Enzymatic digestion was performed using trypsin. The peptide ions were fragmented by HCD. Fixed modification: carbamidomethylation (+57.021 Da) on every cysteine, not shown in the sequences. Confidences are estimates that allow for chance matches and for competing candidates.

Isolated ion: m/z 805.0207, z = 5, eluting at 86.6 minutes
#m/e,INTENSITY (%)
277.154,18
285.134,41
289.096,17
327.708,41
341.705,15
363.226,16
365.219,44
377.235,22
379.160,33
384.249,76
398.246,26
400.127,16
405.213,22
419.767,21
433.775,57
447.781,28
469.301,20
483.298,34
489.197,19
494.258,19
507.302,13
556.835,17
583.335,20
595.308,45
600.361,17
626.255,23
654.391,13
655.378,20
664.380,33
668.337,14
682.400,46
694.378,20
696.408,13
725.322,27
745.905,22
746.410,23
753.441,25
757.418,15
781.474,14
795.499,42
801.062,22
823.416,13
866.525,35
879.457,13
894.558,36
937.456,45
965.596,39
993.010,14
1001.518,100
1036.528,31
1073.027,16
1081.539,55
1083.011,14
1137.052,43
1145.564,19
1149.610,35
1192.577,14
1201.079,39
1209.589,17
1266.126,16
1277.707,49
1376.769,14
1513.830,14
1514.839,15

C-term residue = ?
K, that is, lysine.

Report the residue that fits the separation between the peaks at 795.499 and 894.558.
Spacing 99.059 -> valine (V), residue mass 99.068.

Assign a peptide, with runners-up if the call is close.
HFKGLVLVAFSQYLQQCPFEDHVKLVNEVTEFAK
Match probability: 0.99

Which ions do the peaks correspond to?
365.219 -> y3; 494.258 -> y4; 595.308 -> y5; 694.378 -> y6; 823.416 -> y7; 937.456 -> y8; 1036.528 -> y9; 1149.610 -> y10; 1277.707 -> y11; 1376.769 -> y12; 1513.830 -> y13; 757.418 -> y13++; 879.457 -> y15++; 1001.518 -> y17++; 1081.539 -> y18++; 1145.564 -> y19++; 1209.589 -> y20++; 1266.126 -> y21++; 285.134 -> b2; 583.335 -> b5; 682.400 -> b6; 341.705 -> b6++; 795.499 -> b7; 398.246 -> b7++; 894.558 -> b8; 447.781 -> b8++; 965.596 -> b9; 483.298 -> b9++; 556.835 -> b10++; 664.380 -> b12++; 745.905 -> b13++; 993.010 -> y17-NH3++; 1073.027 -> y18-NH3++; 1137.052 -> y19-NH3++; 1201.079 -> y20-NH3++; 655.378 -> b12-H2O++; 277.154 -> YL internal; 289.096 -> QC internal; 379.160 -> SQY internal; 405.213 -> QYL internal; 489.197 -> PFED internal; 626.255 -> PFEDH internal; 725.322 -> PFEDHV internal; 746.410 -> b13++ M+1; 1514.839 -> y13 M+1